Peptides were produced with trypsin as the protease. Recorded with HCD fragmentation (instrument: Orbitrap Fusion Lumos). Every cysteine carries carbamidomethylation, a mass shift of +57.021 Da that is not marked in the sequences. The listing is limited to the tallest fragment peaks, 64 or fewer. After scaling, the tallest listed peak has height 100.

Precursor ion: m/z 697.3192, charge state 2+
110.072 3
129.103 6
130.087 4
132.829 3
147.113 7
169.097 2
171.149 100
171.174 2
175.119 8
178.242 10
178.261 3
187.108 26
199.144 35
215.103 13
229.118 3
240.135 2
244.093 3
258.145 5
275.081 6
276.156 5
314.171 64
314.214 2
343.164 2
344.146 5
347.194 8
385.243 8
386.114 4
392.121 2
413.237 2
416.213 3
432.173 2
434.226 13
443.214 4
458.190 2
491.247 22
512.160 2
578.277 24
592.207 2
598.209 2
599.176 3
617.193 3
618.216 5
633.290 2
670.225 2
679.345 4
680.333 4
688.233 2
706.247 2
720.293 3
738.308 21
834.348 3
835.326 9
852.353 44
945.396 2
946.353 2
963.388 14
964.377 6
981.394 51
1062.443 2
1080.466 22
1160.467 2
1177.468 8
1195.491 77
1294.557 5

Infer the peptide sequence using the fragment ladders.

In neutral form, the 2+ precursor at m/z 697.3192 has a mass of 1392.624 Da.

Beginning at water plus a proton (19.018), read the y ions from the C-terminus:
y1 147.113: +128.095 = K
y2 276.156: +129.043 = E
y3 347.194: +71.038 = A
y4 434.226: +87.032 = S
y5 491.247: +57.021 = G
y6 578.277: +87.030 = S
y7 738.308: +160.031 = C(+57.02)
y8 852.353: +114.045 = N
y9 981.394: +129.041 = E
y10 1080.466: +99.072 = V
y11 1195.491: +115.025 = D
y12 1294.557: +99.066 = V
From: last y ion; to: whole peptide (MH+); difference: 99.07 = V

b series, N-terminal residue first, counted from a proton (1.007):
b2 199.144: +198.137 = possibly V + V
b3 314.171: +115.027 = D
b4 413.237: +99.066 = V

VVDVENCSGSAEK matches; calculated mass 1392.619 Da.

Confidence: 99%
Fragment assignments: y(1)-H2O (129.103) | y(1)-NH3 (130.087) | y(1) (147.113) | a(2) (171.149) | int VD-CO (187.108) | b(2) (199.144) | int VD (215.103) | int VE (229.118) | int EN (244.093) | y(2)-H2O (258.145) | int NC (275.081) | y(2) (276.156) | b(3) (314.171) | int VEN (343.164) | int DVE (344.146) | y(3) (347.194) | a(4) (385.243) | int CSGS (392.121) | b(4) (413.237) | y(4)-H2O (416.213) | y(4) (434.226) | int VDVE (443.214) | int DVEN (458.190) | y(5) (491.247) | y(6) (578.277) | y(7)-H2O (720.293) | y(7) (738.308) | y(8)-H2O (834.348) | y(8)-NH3 (835.326) | y(8) (852.353) | y(9)-H2O (963.388) | y(9)-NH3 (964.377) | y(9) (981.394) | y(10) (1080.466) | y(11) (1195.491) | y(12) (1294.557)